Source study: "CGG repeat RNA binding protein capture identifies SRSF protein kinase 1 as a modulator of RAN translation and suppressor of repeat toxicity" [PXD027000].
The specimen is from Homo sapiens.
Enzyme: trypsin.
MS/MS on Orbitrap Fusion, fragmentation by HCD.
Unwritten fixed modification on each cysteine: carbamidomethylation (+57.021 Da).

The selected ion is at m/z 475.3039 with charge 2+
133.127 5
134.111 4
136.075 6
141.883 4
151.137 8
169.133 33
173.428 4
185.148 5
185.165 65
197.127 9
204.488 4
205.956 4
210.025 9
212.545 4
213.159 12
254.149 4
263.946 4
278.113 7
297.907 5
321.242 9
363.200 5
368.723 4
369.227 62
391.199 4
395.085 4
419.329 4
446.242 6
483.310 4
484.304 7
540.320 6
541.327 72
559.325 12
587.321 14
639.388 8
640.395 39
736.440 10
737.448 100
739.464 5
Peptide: LVPVGYGIK(+4)
Confidence in the match: near certain, 99%
Formula: C46H72[2H]4N10O11
Error: -1.4 ppm
Bond coverage: 6 of 8
Source protein: Elongation factor 1-beta (EEF1B2, P24534)
Protein positions: 177-185
Neutral mass: 948.593 Da
Matched peaks:
* 133.127 = y1-H2O
* 134.111 = y1-NH3
* 136.075 = imm. Y
* 151.137 = y1
* 169.133 = int. VP-CO
* 185.165 = a2
* 197.127 = int. VP
* 213.159 = b2
* 254.149 = int. PVG
* 278.113 = int. GYG
* 321.242 = y3
* 369.227 = y7++
* 391.199 = int. GYGI
* 484.304 = y4
* 541.327 = y5
* 587.321 = int. PVGYGI
* 640.395 = y6
* 737.448 = y7